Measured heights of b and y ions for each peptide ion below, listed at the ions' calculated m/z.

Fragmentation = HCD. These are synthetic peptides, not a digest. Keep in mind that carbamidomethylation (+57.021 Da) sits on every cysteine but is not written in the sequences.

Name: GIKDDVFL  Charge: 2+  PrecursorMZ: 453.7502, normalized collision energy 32
productMz: 132.102 ab: 100 id: y(1)
productMz: 171.113 ab: 4 id: b(2)
productMz: 279.170 ab: 48 id: y(2)
productMz: 299.208 ab: 7 id: b(3)
productMz: 414.235 ab: 14 id: b(4)
productMz: 529.262 ab: 39 id: b(5)
productMz: 628.330 ab: 83 id: b(6)
productMz: 736.388 ab: 13 id: y(6)
productMz: 775.398 ab: 17 id: b(7)

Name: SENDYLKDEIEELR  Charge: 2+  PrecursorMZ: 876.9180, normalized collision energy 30
productMz: 175.119 ab: 24 id: y(1)
productMz: 217.082 ab: 22 id: b(2)
productMz: 288.203 ab: 23 id: y(2)
productMz: 331.125 ab: 9 id: b(3)
productMz: 417.246 ab: 11 id: y(3)
productMz: 446.152 ab: 47 id: b(4)
productMz: 516.272 ab: 5 id: y(8)++
productMz: 546.288 ab: 19 id: y(4)
productMz: 609.215 ab: 20 id: b(5)
productMz: 654.346 ab: 23 id: y(10)++
productMz: 659.372 ab: 16 id: y(5)
productMz: 711.859 ab: 14 id: y(11)++
productMz: 722.299 ab: 11 id: b(6)
productMz: 768.881 ab: 50 id: y(12)++
productMz: 788.415 ab: 33 id: y(6)
productMz: 850.394 ab: 10 id: b(7)
productMz: 903.442 ab: 90 id: y(7)
productMz: 965.421 ab: 12 id: b(8)
productMz: 1031.537 ab: 100 id: y(8)
productMz: 1144.621 ab: 61 id: y(9)
productMz: 1307.684 ab: 19 id: y(10)
productMz: 1422.711 ab: 6 id: y(11)

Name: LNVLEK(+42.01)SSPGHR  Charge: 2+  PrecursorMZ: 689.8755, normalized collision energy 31
productMz: 175.119 ab: 13 id: y(1)
productMz: 228.134 ab: 100 id: b(2)
productMz: 327.203 ab: 50 id: b(3)
productMz: 369.199 ab: 2 id: y(3)
productMz: 405.714 ab: 3 id: y(7)++
productMz: 440.287 ab: 5 id: b(4)
productMz: 466.252 ab: 40 id: y(4)
productMz: 470.236 ab: 3 id: y(8)++
productMz: 526.778 ab: 12 id: y(9)++
productMz: 553.284 ab: 27 id: y(5)
productMz: 569.329 ab: 6 id: b(5)
productMz: 576.312 ab: 14 id: y(10)++
productMz: 633.333 ab: 7 id: y(11)++
productMz: 640.316 ab: 51 id: y(6)
productMz: 739.435 ab: 3 id: b(6)
productMz: 810.422 ab: 52 id: y(7)
productMz: 939.464 ab: 76 id: y(8)
productMz: 1052.548 ab: 70 id: y(9)
productMz: 1151.617 ab: 19 id: y(10)